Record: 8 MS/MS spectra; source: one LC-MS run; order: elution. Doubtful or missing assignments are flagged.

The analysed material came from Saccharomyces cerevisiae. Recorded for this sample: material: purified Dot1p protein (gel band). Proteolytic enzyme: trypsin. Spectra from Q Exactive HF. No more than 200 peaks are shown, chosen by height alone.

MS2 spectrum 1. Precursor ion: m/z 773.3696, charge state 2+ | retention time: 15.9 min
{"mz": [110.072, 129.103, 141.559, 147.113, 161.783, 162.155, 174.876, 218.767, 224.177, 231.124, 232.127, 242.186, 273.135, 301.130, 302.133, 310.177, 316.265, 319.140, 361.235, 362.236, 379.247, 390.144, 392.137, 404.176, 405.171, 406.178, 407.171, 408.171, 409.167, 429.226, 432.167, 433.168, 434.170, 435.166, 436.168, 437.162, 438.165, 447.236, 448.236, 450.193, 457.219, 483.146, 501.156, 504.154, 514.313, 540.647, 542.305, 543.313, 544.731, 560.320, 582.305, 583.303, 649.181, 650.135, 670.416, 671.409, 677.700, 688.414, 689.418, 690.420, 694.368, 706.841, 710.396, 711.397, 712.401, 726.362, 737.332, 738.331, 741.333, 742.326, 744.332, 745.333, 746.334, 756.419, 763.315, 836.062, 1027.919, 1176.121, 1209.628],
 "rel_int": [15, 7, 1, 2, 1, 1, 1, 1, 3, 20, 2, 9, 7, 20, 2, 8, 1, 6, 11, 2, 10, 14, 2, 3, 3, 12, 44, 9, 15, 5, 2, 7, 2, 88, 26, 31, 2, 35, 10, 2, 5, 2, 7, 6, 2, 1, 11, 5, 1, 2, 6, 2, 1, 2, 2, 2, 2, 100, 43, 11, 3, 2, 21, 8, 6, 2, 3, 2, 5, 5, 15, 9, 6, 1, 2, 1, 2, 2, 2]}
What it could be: unidentified

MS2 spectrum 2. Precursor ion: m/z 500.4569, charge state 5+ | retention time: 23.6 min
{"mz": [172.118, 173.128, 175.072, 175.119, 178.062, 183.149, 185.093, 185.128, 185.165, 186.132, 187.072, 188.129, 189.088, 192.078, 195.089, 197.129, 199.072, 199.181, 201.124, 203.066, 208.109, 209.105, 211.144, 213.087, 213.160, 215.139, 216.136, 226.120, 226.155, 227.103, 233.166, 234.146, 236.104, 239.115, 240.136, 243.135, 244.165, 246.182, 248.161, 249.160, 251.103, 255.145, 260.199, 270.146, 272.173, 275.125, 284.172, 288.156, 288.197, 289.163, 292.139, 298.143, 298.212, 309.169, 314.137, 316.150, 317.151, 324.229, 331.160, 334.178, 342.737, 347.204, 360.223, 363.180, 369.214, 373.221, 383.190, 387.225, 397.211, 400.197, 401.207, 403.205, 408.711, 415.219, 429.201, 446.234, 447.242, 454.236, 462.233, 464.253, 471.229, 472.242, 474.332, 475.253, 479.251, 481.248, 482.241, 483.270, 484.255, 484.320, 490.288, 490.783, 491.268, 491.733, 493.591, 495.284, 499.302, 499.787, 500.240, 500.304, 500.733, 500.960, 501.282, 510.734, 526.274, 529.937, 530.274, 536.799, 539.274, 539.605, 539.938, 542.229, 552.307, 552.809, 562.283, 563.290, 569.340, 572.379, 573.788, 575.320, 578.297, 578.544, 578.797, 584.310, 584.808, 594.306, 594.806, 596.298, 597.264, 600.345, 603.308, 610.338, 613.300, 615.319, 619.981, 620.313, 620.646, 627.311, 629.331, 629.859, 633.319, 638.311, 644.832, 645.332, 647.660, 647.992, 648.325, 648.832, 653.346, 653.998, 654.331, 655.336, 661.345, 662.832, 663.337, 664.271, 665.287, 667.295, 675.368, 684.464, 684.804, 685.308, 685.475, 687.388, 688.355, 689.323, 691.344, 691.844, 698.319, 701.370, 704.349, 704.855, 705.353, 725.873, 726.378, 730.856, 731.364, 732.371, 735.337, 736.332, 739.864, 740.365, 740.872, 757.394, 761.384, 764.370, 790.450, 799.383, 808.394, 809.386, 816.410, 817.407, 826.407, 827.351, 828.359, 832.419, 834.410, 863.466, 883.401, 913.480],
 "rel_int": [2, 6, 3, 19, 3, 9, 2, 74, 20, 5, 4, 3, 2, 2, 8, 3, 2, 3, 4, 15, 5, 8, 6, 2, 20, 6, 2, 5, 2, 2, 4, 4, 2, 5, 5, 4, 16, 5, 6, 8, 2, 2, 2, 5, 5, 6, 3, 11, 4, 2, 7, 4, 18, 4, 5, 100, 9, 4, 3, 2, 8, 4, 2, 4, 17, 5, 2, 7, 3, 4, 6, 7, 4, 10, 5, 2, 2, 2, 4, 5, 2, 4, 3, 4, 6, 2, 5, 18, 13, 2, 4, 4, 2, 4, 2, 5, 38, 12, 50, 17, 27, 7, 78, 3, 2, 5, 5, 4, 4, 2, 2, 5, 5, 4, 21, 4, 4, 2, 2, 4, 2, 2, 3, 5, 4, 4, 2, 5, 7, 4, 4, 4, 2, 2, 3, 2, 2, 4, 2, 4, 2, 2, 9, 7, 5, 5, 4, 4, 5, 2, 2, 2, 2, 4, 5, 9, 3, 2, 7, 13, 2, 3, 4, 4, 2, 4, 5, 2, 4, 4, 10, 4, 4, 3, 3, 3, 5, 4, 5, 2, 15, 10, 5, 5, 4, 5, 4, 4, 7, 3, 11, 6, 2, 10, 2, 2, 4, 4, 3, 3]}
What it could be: no confident match

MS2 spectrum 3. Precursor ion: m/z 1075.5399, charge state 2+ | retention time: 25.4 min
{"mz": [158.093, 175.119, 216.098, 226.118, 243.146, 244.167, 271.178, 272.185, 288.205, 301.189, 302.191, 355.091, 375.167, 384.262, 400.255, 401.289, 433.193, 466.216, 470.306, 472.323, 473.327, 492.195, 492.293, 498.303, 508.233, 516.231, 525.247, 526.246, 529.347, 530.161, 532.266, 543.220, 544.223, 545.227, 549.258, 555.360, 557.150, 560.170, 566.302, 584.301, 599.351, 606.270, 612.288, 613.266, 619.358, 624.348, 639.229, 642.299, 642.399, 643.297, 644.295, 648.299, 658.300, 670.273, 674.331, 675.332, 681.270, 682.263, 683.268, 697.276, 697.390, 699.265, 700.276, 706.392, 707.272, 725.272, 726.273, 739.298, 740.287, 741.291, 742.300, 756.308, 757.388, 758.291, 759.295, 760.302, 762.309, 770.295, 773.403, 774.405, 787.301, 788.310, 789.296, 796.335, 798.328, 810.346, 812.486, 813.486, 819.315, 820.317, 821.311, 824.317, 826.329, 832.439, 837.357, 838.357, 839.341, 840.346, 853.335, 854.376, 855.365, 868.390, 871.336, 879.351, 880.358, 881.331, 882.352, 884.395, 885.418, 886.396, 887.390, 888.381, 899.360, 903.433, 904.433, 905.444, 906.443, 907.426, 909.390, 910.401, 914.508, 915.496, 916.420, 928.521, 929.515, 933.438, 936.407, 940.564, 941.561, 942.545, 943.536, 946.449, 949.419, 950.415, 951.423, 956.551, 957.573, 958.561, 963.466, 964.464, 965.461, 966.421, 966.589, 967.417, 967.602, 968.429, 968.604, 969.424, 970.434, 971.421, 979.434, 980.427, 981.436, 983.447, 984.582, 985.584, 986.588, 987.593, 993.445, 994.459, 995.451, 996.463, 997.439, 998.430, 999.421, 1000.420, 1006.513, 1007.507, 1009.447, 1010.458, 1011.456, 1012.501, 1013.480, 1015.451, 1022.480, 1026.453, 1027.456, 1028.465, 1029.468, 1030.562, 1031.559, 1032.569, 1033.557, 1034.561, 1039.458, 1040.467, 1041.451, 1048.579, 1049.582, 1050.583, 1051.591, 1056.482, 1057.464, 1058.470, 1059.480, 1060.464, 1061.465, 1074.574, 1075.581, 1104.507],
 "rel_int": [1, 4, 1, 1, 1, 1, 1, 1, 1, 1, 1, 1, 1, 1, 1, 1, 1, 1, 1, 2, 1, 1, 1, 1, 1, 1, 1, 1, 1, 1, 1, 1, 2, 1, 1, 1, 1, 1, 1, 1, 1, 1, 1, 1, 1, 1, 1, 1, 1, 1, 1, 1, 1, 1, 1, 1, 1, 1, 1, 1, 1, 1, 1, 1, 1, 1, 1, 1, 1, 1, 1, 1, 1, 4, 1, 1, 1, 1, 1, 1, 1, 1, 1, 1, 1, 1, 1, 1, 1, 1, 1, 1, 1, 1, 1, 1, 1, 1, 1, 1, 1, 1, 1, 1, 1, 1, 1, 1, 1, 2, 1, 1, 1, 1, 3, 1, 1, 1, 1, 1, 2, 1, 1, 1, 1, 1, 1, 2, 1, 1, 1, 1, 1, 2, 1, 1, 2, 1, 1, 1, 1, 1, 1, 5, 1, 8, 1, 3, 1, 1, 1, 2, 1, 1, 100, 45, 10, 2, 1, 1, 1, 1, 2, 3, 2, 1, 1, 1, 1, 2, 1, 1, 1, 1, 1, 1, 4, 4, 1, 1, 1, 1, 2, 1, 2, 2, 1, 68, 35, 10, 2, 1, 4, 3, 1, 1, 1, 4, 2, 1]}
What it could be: unknown

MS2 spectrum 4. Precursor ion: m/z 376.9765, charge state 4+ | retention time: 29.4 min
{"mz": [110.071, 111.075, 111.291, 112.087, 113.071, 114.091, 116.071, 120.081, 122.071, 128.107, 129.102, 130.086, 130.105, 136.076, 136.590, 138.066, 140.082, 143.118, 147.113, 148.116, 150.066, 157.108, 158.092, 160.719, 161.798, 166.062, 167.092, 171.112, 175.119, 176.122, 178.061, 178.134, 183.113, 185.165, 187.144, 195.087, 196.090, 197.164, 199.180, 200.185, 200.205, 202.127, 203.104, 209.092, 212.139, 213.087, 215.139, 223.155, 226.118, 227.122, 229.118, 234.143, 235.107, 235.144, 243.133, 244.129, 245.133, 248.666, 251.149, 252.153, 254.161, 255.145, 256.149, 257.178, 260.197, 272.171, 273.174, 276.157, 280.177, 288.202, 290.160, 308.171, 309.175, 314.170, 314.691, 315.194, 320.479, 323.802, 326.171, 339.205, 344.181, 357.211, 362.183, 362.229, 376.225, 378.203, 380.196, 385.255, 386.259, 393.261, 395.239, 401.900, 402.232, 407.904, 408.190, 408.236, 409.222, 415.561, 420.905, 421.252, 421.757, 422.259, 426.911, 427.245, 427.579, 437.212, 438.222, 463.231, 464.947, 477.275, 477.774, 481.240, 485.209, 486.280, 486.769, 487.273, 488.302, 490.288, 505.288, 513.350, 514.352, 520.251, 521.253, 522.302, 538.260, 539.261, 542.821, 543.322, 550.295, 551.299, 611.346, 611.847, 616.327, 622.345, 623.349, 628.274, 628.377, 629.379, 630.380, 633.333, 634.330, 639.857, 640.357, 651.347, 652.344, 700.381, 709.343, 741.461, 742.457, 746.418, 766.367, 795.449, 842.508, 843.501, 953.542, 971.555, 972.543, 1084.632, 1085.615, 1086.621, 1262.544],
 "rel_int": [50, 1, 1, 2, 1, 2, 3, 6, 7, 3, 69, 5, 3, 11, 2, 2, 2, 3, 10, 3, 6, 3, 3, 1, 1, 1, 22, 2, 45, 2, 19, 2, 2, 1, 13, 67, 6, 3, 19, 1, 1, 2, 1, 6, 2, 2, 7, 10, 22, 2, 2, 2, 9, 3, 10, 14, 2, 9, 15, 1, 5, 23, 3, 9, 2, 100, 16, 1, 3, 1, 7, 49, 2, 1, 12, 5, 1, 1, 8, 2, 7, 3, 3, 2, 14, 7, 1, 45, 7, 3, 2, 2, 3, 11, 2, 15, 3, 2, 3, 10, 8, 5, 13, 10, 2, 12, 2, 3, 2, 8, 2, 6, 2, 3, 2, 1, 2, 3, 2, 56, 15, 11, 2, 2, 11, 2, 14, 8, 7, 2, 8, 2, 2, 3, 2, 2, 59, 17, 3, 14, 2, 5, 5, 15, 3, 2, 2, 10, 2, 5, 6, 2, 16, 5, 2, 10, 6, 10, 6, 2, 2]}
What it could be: none found

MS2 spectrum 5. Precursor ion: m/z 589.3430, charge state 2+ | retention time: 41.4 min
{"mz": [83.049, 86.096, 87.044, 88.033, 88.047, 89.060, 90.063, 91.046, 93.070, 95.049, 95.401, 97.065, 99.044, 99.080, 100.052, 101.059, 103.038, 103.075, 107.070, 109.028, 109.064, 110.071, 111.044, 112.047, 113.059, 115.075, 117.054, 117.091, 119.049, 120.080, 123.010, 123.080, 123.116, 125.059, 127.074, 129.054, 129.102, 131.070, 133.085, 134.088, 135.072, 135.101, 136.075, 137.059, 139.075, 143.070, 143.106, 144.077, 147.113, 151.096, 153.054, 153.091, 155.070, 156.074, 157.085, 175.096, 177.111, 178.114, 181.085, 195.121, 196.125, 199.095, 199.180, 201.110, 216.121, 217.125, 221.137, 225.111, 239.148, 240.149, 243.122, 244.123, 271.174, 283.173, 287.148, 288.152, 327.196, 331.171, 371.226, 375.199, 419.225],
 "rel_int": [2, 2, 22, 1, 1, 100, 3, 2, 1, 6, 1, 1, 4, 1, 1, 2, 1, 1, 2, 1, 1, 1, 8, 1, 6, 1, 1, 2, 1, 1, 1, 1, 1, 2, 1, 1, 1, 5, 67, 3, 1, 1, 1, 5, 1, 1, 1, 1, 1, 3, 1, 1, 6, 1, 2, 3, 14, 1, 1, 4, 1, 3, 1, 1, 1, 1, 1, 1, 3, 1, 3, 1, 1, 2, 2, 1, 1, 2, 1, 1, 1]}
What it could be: not identified

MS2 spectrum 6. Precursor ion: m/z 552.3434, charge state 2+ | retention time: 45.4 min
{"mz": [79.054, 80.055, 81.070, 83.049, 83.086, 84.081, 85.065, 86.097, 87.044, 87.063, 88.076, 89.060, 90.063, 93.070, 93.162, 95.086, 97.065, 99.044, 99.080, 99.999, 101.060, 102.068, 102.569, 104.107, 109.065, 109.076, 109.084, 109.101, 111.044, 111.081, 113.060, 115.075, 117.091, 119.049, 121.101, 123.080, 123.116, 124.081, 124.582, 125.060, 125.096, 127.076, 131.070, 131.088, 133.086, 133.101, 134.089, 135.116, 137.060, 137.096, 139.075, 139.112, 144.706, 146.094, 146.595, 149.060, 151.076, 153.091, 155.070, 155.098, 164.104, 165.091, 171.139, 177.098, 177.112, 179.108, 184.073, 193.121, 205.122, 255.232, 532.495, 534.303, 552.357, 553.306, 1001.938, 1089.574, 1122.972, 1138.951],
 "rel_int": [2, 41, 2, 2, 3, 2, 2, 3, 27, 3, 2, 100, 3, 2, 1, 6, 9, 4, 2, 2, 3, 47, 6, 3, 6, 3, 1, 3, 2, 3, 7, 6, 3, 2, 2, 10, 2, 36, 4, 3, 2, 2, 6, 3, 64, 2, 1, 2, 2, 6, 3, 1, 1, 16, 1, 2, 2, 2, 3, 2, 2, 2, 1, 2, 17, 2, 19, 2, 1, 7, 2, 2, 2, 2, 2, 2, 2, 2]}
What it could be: no confident match

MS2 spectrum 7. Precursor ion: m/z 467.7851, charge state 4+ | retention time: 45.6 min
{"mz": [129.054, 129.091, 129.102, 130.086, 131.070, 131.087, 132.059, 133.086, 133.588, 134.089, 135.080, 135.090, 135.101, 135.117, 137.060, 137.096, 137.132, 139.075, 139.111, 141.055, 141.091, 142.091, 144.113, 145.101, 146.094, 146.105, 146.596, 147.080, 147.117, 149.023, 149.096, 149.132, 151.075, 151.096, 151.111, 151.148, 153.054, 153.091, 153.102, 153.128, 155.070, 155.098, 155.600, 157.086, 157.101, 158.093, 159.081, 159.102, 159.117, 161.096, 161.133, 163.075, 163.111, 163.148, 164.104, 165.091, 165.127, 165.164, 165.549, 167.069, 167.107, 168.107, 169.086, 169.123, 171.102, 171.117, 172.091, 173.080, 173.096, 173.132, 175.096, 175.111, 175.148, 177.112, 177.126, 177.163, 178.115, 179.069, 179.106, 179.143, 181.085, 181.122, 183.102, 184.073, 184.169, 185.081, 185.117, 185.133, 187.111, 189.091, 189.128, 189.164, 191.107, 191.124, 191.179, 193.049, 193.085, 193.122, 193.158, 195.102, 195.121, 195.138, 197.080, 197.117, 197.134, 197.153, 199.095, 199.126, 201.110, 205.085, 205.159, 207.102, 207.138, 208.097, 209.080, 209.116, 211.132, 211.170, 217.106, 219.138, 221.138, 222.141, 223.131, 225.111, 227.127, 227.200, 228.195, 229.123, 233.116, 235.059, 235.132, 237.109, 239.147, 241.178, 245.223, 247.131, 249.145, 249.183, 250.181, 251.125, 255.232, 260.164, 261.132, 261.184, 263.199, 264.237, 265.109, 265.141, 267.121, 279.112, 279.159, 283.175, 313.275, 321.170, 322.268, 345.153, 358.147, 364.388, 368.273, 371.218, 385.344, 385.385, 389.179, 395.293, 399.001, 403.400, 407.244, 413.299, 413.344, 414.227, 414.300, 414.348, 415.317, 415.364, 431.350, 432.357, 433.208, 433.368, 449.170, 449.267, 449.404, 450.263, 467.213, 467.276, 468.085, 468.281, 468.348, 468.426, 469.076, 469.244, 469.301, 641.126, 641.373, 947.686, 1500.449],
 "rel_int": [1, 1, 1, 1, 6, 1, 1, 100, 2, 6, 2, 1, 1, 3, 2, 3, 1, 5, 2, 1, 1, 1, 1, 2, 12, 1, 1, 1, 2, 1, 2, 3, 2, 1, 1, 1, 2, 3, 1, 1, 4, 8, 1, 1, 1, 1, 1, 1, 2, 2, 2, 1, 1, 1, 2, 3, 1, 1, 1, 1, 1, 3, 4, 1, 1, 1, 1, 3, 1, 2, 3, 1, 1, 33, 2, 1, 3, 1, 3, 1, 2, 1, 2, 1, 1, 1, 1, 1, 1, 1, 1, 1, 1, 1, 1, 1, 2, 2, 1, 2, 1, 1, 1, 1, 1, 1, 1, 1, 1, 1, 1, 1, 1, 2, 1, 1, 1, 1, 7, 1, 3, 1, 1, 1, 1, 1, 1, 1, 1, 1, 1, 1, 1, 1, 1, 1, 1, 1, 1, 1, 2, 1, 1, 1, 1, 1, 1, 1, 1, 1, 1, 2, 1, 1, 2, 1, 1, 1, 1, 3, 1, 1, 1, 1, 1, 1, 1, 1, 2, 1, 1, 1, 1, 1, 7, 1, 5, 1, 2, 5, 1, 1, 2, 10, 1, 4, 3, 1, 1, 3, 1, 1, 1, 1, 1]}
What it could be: unassigned

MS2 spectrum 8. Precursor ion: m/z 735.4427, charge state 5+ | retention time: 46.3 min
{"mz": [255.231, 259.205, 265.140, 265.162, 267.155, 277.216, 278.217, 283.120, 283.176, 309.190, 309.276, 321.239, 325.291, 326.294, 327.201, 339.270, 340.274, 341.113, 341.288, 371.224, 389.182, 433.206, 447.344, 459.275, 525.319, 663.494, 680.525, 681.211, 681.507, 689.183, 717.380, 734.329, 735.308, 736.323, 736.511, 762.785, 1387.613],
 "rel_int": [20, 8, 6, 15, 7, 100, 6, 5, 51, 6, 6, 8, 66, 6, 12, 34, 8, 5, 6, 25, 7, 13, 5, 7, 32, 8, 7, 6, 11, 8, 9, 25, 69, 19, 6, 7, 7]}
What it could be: no peptide assigned